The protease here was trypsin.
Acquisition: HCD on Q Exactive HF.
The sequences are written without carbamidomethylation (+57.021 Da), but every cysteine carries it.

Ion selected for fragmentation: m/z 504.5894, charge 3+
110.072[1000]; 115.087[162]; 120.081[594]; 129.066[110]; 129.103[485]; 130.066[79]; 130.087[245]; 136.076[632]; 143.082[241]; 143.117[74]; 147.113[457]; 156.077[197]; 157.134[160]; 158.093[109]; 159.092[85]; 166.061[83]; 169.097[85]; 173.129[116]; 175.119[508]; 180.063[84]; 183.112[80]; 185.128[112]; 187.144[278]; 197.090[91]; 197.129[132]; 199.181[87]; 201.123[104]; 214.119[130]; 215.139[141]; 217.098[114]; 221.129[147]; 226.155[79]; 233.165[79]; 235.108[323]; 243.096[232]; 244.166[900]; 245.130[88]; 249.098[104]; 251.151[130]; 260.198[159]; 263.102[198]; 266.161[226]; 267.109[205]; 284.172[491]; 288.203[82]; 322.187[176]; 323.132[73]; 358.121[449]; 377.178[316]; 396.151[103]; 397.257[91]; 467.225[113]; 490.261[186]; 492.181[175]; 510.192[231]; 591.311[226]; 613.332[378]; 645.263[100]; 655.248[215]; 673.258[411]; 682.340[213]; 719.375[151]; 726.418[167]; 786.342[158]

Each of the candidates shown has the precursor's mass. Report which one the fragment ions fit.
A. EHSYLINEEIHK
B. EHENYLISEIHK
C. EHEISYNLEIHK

B.

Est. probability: 99%
Fragment matches: {"110.072": "immonium H", "136.076": "immonium Y", "284.172": "y2", "129.103": "y1-H2O", "147.113": "y1", "673.258": "b5", "613.332": "y5", "130.087": "y1-NH3", "510.192": "b4", "266.161": "y2-H2O", "655.248": "b5-H2O", "267.109": "b2", "492.181": "b4-H2O", "726.418": "y6", "786.342": "b6", "467.225": "internal SEIH", "249.098": "b2-H2O", "396.151": "b3", "645.263": "a5", "397.257": "y3"}